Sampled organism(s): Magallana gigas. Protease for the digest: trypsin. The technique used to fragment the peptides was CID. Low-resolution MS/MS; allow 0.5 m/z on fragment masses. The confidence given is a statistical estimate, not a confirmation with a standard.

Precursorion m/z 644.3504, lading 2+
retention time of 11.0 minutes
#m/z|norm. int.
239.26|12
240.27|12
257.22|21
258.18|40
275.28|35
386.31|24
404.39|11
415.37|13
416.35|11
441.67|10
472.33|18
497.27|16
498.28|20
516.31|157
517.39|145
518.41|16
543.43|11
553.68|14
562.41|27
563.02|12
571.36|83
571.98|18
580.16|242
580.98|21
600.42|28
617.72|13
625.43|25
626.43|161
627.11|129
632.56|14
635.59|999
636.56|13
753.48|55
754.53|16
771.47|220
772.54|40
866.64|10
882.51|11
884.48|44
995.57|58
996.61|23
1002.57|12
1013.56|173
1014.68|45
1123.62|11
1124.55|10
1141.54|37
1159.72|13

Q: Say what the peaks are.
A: 257.22 -> y2-H2O+, 275.28 -> y2+, 580.16 -> y9++, 635.59 -> parent-H2O++, 753.48 -> b6-H2O+, 771.47 -> b6+, 772.54 -> b6+ M+1, 884.48 -> b7+, 995.57 -> b8-H2O+, 1013.56 -> b8+, 1014.68 -> b8+ M+1, 1141.54 -> b9+

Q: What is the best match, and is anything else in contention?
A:
#1 EREKLDIEQK	secure